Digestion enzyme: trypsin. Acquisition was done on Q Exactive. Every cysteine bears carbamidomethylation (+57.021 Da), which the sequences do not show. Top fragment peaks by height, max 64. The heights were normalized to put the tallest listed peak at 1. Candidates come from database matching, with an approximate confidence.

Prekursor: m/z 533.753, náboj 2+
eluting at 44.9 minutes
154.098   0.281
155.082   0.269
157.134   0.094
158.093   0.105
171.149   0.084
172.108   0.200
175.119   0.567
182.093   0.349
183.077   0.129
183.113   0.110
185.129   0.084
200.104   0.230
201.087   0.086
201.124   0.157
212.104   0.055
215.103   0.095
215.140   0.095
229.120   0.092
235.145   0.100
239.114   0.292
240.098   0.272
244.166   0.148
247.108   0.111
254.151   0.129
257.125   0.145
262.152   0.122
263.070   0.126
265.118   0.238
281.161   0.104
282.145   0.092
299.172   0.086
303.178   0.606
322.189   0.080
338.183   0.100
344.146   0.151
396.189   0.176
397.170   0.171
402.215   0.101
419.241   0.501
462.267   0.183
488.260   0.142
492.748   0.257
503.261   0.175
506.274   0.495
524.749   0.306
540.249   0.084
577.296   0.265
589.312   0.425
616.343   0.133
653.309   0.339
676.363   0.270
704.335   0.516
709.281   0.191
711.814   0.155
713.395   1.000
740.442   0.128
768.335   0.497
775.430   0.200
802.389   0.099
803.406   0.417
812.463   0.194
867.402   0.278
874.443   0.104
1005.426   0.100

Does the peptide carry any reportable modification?
Yes, oxidation on M5.

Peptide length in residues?
Number of residues: 9.

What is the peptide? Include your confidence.
QAVDM(+15.99)SPFR [99%]

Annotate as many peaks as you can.
158.093 is y1-17, 172.108 is a2, 175.119 is y1, 182.093 is b2-18, 183.077 is b2-17, 200.104 is b2, 281.161 is b3-18, 282.145 is b3-17, 299.172 is b3, 322.189 is y2, 396.189 is b4-18, 397.170 is b4-17, 402.215 is y3-17, 419.241 is y3, 488.260 is y4-18, 506.274 is y4, 524.749 is parent-18^2+, 589.312 is y5-64, 653.309 is y5, 704.335 is y6-64, 768.335 is y6, 803.406 is y7-64, 867.402 is y7, 874.443 is y8-64

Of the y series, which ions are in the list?
y1, y2, y3, y4, y5, y6 and y7.